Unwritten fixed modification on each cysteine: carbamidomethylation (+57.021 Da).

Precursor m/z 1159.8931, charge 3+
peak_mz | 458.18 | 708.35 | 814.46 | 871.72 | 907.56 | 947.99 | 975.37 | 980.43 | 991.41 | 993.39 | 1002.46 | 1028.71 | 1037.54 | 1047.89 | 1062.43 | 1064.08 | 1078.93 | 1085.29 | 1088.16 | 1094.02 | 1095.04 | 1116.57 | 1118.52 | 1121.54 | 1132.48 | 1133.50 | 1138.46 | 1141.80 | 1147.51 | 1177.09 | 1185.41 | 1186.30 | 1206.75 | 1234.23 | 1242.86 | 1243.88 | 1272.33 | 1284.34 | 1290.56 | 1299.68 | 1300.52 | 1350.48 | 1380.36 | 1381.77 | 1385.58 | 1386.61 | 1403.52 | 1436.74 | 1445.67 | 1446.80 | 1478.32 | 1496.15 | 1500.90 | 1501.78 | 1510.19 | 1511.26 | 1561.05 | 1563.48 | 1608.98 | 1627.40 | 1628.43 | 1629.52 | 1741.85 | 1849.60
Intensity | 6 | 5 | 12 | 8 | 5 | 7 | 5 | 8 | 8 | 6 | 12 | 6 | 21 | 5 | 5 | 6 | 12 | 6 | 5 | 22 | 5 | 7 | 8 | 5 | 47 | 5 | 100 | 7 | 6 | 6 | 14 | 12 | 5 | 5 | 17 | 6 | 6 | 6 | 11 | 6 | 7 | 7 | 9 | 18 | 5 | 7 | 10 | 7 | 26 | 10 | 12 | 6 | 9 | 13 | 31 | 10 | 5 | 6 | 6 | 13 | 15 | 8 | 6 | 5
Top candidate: EINDDKYDAIILNFANPDMVGHSGM[Oxidation]LEPTIK selected as M+1 (highly likely, 90%)
Modifications: oxidation on M25
Elemental formula: C152H238N38O51S2
Calculated monoisotopic mass: 3475.6640 Da
Matched intensity: 47%
Source protein: 2,3-bisphosphoglycerate-independent phosphoglycerate mutase (gpmI, A0A2T5IN72)
Taxon: Trichococcus patagoniensis
Residues whose order the peaks leave open: N3-D4, D5-K6, Y7-D8, A9-I11, F14-A15, P17-D18, G21-H22, S23-E27, P28-K31
What each peak is:
458.18	y4
991.41	y9
1185.41	y11
1284.34	y12
708.35	y13++
1627.40	y15
814.46	y15++
1741.85	y16
980.43	y18++
1037.54	y19++
1094.02	y20++
1242.86	y23++
1381.77	y25++
1002.46	y27+++
1078.93	y29+++
1116.57	y30+++
993.39	b8
1290.56	b11
1403.52	b12
1849.60	b16
1510.19	b27++
975.37	b8-H2O
1385.58	b12-H2O
1386.61	b12-NH3
1380.36	b25-H2O++ or b25-NH3++
1445.67	b26++ or y26++
1186.30	y11 isotope
1628.43	y15 isotope

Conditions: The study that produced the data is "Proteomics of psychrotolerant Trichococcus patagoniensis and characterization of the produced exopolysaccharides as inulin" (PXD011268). Sample: Trichococcus patagoniensis. Recorded for this sample: strain: DSM 18806T; material: cells; treatment: growth at 30 °C; extract: French press lysate, in-gel tryptic digest; fraction: gel slice b. Peptides were generated by digestion with trypsin. Spectra were acquired by CID fragmentation; the instrument was LTQ Orbitrap. Fragment tolerance: 0.5 m/z.